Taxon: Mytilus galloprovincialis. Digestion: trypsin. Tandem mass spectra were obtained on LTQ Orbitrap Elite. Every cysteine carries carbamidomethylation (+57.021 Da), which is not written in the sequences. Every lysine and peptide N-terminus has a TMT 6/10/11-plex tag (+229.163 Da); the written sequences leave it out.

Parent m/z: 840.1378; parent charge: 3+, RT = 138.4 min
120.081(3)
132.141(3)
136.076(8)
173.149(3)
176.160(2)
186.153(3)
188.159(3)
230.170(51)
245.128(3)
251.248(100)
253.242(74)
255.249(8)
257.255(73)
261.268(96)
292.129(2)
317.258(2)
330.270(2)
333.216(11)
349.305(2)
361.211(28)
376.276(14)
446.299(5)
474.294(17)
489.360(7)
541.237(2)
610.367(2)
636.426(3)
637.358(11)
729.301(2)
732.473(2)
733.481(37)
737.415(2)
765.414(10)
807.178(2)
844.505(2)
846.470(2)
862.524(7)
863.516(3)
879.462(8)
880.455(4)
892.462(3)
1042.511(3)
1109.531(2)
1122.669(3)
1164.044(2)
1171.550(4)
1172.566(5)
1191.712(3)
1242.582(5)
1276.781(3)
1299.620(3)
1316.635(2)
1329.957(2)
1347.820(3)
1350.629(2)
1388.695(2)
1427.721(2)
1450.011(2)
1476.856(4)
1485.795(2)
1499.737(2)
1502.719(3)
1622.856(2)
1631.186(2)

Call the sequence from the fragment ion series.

Precursor neutral mass is 2517.392 Da (m/z 840.1378, charge state 3+).

Take water plus a proton (19.018) as the start and read the y series from the C-terminus:
y1 376.276: +357.258 = K(+229.16)
y2 489.360: +113.084 = L/I
y3 636.426: +147.066 = F
y4 733.481: +97.055 = P
y5 862.524: +129.043 = E
Taking the last y ion from MH+ leaves 1655.87 = an open gap

Reading the b ions from the N-terminus, with a proton (1.007) as the start:
b1 361.211: +360.204 = M with the terminal +229.16
b2 474.294: +113.083 = L/I
b3 637.358: +163.064 = Y
b4 765.414: +128.056 = Q
b5 879.462: +114.048 = N
b6 1042.511: +163.049 = Y
b7 1171.550: +129.039 = E
b8 1242.582: +71.032 = A
b9 1299.620: +57.038 = G

b 1299.620 plus y 862.524 differs from the neutral mass plus two protons by 357.26 = K(+229.16)

The spectrum is assigned to MIYQNYEAGKEPFIK, calculated mass 2517.391 Da. Note that the steps do not separate L from I.

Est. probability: 0.99
Assignments:
cleaved tag: 230.170
y4: 733.481
b1: 361.211
b2: 474.294
y1: 376.276
a1: 333.216
b3: 637.358
b4: 765.414
b5: 879.462
immonium Y: 136.076
y2: 489.360
y5: 862.524
b8: 1242.582
a2: 446.299
b7: 1171.550
y9: 1476.856
b6: 1042.511
immonium F: 120.081
y3: 636.426
y8: 1347.820
y7: 1276.781
b9: 1299.620
a4: 737.415
y5-H2O: 844.505